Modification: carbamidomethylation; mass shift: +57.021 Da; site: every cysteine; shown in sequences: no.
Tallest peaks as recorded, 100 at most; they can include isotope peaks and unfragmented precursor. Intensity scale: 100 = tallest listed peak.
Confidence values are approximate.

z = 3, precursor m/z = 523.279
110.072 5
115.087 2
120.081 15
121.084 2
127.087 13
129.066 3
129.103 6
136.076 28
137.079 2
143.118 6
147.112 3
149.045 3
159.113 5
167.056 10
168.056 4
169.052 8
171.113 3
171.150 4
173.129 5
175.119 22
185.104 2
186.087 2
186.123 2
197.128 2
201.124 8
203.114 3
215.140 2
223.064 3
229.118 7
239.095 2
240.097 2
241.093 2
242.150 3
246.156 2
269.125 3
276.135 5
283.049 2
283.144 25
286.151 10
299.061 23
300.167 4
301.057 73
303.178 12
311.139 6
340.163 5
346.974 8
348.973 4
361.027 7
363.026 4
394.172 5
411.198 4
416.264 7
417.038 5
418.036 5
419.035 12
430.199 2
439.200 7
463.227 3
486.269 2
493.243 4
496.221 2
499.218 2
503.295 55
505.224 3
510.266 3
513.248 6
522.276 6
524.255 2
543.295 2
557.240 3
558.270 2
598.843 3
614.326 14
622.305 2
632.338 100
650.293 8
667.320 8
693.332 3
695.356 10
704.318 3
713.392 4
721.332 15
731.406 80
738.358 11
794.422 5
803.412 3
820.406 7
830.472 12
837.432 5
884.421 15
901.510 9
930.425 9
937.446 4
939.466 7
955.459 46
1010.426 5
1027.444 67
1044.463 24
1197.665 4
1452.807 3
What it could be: {"YFQGK(+43.01)AVVESIQR": "fairly high"}
Theoretical neutral mass: 1566.8154 Da
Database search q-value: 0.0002
Protein match: Small ribosomal subunit protein uS8 (rpsH, A0A267W860)
Location: 65-77
Protein's organism: Enterobacter cloacae
Neutral mass: 1566.815 Da
Order not fixed by the main ion series: Y1-F2
Peak labels: 632.338 (y5); 731.406 (y6); 503.295 (y4); 136.076 (Y immonium); 283.144 (a2); 175.119 (y1); 120.081 (F immonium); 721.332 (b6-NH3); 614.326 (y5-H2O); 830.472 (y7); 303.178 (y2); 738.358 (b6); 286.151 (y2-NH3); 901.510 (y8); 201.124 (internal-SI); 667.320 (b5); 650.293 (b5-NH3); 439.200 (b3); 416.264 (y3); 820.406 (b7-NH3); 229.118 (internal-VE); 143.118 (internal-AV-CO); 311.139 (b2); 276.135 (internal-FQ); 173.129 (internal-SI-CO); 837.432 (b7); 300.167 (internal-GK(+43.01)A); 713.392 (y6-H2O); 242.150 (internal-IQ); 171.113 (internal-AV); 137.079 (Y immonium 13C); 186.087 (internal-QG); 496.221 (b4); 486.269 (y4-NH3); 121.084 (F immonium 13C)

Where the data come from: The sample derives from Enterobacter cloacae. Recorded for this sample: strain: ATCC 23355; material: cell lysate; extract: streptavidin enrichment of click-labelled proteins. Proteolytic enzyme: trypsin. The instrument was Q Exactive Plus. The software merged each recognised isotope cluster into one peak at charge 1.